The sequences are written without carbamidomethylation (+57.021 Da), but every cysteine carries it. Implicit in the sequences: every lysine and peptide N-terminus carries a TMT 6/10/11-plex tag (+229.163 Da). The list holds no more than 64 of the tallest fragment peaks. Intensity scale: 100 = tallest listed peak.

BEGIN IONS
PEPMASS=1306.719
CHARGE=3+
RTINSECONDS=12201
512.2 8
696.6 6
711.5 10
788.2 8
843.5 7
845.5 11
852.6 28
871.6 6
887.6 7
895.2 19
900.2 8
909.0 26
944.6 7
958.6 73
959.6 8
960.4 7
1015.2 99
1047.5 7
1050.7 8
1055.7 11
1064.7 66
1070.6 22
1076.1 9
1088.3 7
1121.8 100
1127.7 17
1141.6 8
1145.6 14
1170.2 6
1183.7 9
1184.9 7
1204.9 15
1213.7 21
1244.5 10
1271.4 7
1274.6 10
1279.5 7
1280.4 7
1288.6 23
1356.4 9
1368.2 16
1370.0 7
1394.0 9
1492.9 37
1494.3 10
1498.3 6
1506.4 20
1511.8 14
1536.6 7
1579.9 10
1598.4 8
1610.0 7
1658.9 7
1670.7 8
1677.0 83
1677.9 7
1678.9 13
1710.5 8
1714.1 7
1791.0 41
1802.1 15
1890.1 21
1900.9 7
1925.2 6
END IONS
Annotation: 1121.8 -> b16 2+, 1015.2 -> b14 2+, 1677.0 -> y15, 958.6 -> b13 2+, 1064.7 -> b15 2+, 1791.0 -> y16, 1492.9 -> y13, 852.6 -> b11 2+, 909.0 -> b12 2+, 1070.6 -> y9, 1213.7 -> b18 2+, 1890.1 -> y17, 1506.4 -> b23 2+, 1127.7 -> b6-H2O, 1368.2 -> b21 2+, 1204.9 -> b18-H2O 2+, 1055.7 -> b15-H2O 2+, 1579.9 -> y14, 1183.7 -> y10, 788.2 -> b10 2+, 900.2 -> b12-H2O 2+, 1670.7 -> b26 2+, 1714.1 -> b27 2+, 1658.9 -> y15-H2O, 1677.9 -> y15 isotope, 1170.2 -> b17 2+
First choice: DAPQFKPNFAELVLVNPSPVLIYQISSSETR
Probability correct: 0.99
Other possibilities: none
Modifications: only the fixed ones
Intensity explained: 69%
Bond coverage: 14 of 30
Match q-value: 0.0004
Protein match: Squalene monooxygenase (Sqle, P52019)
Protein's organism: Mus musculus

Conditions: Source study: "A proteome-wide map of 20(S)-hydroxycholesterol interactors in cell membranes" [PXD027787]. Organism(s): Mus musculus. The protease used was trypsin. How were the ions fragmented? By CID. Expect fragment mass errors of up to 0.5 m/z.